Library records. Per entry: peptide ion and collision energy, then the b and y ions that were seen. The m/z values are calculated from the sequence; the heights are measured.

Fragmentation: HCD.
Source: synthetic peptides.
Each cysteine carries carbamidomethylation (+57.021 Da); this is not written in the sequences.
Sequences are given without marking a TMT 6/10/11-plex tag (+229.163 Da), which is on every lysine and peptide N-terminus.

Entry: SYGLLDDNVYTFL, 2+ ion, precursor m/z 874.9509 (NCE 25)
(132.102 33) y1; (279.170 517) y2; (380.218 133) y3; (543.281 117) y4; (650.371 383) b4; (763.455 400) b5; (878.482 217) b6; (993.509 233) b7
(1107.552 783) b8; (1206.620 1000) b9; (1369.684 417) b10; (1470.731 200) b11

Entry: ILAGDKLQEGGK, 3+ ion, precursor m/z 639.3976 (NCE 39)
(343.254 1000) b1; (376.276 200) y1; (433.297 140) y2; (456.338 520) b2; (490.319 590) y3; (527.375 240) b3; (528.845 220) b6++; (584.397 80) b4
(585.387 170) b7++; (609.385 780) y7++; (619.361 340) y4; (649.416 180) b8++; (666.898 50) y8++; (695.409 190) y9++; (699.424 500) b5; (713.937 130) b9++
(730.927 270) y10++; (742.448 40) b10++; (747.420 210) y5; (770.959 20) b11++; (787.469 450) y11++; (860.504 150) y6; (1056.682 20) b6

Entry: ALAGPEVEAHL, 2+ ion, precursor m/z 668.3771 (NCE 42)
(269.161 1000) y2; (301.207 590) b1; (340.198 160) y3; (414.291 650) b2; (469.241 40) y4; (485.328 660) b3; (542.350 960) b4; (568.309 20) y5
(639.403 20) b5; (768.445 930) b6; (851.426 10) y8; (867.514 250) b7; (996.556 350) b8; (1067.593 110) b9

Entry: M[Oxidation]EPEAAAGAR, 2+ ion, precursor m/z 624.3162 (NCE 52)
(175.119 1000) y1; (303.178 160) y3; (374.215 160) y4; (377.206 110) b1; (445.252 90) y5; (506.248 100) b2; (516.289 620) y6; (645.331 110) y7
(732.344 110) b4; (742.384 840) y8; (871.427 100) y9

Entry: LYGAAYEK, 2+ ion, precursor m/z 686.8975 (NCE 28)
(343.254 1000) b1; (376.276 460) y1; (505.318 220) y2; (506.318 470) b2; (563.339 180) b3; (634.376 280) b4; (668.382 310) y3; (705.413 320) b5
(739.419 300) y4; (810.456 130) y5; (867.477 440) y6; (868.477 260) b6; (997.519 190) b7; (1030.541 590) y7

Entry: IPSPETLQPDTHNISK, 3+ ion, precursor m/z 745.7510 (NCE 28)
(343.254 917) b1; (376.276 167) y1; (414.250 250) y5++; (463.308 417) y2; (464.774 417) y6++; (527.339 83) b3; (570.814 1000) y8++; (576.392 250) y3
(690.435 417) y4; (741.909 83) y11++; (753.434 167) b5; (773.409 167) b12++; (827.494 83) y5; (830.431 250) b13++; (854.482 167) b6; (854.957 83) y13++
(886.973 167) b14++; (946.999 500) y15++; (967.566 167) b7; (1095.625 250) b8; (1140.621 333) y8

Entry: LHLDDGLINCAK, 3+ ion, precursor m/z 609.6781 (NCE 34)
(240.660 10) b2++; (297.202 20) b3++; (304.175 50) y3++; (343.254 20) b1; (354.716 60) b4++; (361.197 30) y4++; (376.276 220) y1; (412.229 100) b5++
(417.739 10) y5++; (440.740 1000) b6++; (447.313 270) y2; (474.281 60) y6++; (480.313 90) b2; (497.282 200) b7++; (553.824 20) b8++; (593.397 30) b3
(607.344 190) y3; (610.845 30) b9++; (690.861 10) b10++; (708.424 30) b4; (721.386 330) y4; (823.451 30) b5; (834.471 60) y5; (880.473 130) b6
(993.557 140) b7; (1106.641 30) b8; (1220.684 10) b9

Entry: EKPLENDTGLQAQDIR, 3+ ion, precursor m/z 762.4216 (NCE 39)
(175.119 180) y1; (288.203 1000) y2; (358.739 120) b2++; (359.213 120) b1; (403.230 30) y3; (407.265 20) b3++; (463.807 100) b4++; (528.329 150) b5++
(585.350 60) b6++; (602.326 70) y5; (642.864 390) b7++; (693.387 80) b8++; (716.471 60) b2; (721.898 310) b9++; (730.384 70) y6; (778.440 110) b10++
(842.470 90) b11++; (843.468 50) y7; (877.988 50) b12++; (900.490 120) y8; (964.026 30) y15++; (999.531 60) b14++; (1001.537 190) y9; (1055.650 30) b5
(1056.073 30) b15++; (1116.564 30) y10; (1230.607 50) y11; (1284.720 20) b7; (1359.650 30) y12; (1569.787 50) y14